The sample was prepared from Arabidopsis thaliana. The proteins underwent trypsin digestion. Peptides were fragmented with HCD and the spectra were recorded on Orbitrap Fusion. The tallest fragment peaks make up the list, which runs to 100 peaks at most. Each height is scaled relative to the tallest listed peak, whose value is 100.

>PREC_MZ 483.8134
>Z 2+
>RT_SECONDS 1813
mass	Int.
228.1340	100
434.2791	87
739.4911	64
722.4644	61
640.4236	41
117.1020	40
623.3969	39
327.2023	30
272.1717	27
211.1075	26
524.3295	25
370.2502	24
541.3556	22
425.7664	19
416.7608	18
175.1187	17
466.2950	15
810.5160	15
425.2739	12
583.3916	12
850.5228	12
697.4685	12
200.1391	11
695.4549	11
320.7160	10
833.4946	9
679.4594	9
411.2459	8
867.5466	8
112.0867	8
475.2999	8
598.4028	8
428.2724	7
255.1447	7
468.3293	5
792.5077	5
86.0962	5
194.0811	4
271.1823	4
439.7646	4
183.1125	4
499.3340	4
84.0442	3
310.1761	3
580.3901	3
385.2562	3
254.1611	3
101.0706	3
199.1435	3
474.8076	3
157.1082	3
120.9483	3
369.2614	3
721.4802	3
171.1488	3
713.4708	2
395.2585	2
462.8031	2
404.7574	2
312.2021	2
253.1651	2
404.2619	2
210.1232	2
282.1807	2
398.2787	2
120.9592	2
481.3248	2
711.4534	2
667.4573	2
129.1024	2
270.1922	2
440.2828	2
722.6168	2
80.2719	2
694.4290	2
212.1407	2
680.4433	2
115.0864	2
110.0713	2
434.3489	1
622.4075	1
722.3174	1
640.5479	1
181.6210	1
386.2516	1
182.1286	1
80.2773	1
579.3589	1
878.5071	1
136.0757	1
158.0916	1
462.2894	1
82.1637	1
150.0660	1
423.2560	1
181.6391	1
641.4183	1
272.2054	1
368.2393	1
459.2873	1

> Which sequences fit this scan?
VQVVLRPR
Confidence: 0.99

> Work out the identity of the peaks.
imm. Q-17 at 84.04 | imm. L/I at 86.10 | imm. Q at 101.07 | imm. R-17 at 112.09 | y1-18 at 157.11 | y1-17 at 158.09 | int VV-28 at 171.15 | y1 at 175.12 | int VV at 199.14 | a2 at 200.14 | b2-18 at 210.12 | b2-17 at 211.11 | b2 at 228.13 | y2-18 at 254.16 | y2-17 at 255.14 | int LR at 270.19 | y4^2+ at 271.18 | y2 at 272.17 | b3-17 at 310.18 | y5-17^2+ at 312.20 | y5^2+ at 320.72 | b3 at 327.20 | int VLR at 369.26 | y6^2+ at 370.25 | y3-17 at 411.25 | y7-17^2+ at 425.77 | y3 at 428.27 | y7^2+ at 434.28 | int QVVL at 440.28 | int VVLR at 468.33 | precursor-18^2+ at 474.81 | precursor-17^2+ at 475.30 | y4-17 at 524.33 | y4 at 541.36 | y5-17 at 623.40 | y5 at 640.42 | a6 at 667.46 | b6 at 695.45 | y6-17 at 722.46 | y6 at 739.49 | b7 at 792.51 | y7-17 at 850.52 | y7 at 867.55

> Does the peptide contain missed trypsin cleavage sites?
Missed cleavages: none.